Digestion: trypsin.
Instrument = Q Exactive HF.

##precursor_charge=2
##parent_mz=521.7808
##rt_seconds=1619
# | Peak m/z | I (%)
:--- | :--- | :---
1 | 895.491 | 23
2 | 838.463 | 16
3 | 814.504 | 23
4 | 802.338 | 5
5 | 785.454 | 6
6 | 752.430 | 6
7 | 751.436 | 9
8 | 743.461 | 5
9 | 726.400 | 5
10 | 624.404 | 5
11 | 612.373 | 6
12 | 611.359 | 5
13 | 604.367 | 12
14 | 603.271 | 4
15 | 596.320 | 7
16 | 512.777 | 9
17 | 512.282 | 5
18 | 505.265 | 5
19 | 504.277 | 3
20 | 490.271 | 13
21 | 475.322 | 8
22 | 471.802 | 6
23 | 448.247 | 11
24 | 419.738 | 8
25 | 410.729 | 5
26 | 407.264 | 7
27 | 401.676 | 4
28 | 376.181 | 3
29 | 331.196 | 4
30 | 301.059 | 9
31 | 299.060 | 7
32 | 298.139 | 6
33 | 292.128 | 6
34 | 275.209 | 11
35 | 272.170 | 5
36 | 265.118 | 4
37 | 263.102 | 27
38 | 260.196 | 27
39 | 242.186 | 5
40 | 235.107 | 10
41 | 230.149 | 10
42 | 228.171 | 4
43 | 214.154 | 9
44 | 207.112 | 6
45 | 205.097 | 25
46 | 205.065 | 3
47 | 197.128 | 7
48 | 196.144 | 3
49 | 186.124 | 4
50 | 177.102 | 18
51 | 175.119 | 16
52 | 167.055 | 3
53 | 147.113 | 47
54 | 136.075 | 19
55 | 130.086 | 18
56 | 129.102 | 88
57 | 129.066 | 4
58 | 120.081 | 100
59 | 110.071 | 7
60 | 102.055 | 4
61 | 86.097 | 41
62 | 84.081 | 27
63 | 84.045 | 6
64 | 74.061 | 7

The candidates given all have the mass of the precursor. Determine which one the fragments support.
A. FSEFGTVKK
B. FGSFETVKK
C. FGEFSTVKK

B. The b and y ions that match come to 6 for A, 11 for B and 8 for C.

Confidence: confident
Fragment annotation:
| m/z | ion |
|---|---|
| 147.113 | y1 |
| 275.209 | y2 |
| 475.322 | y4 |
| 604.367 | y5 |
| 751.436 | y6 |
| 838.463 | y7 |
| 419.738 | y7++ |
| 895.491 | y8 |
| 448.247 | y8++ |
| 205.097 | b2 |
| 292.128 | b3 |
| 129.102 | y1-H2O |
| 130.086 | y1-NH3 |
| 410.729 | y7-H2O++ |
| 177.102 | a2 |
| 512.777 | precursor-H2O++ |
| 74.061 | T immonium |
| 84.045 | E-H2O immonium |
| 84.081 | K-NH3 immonium |
| 102.055 | E immonium |
| 120.081 | F immonium |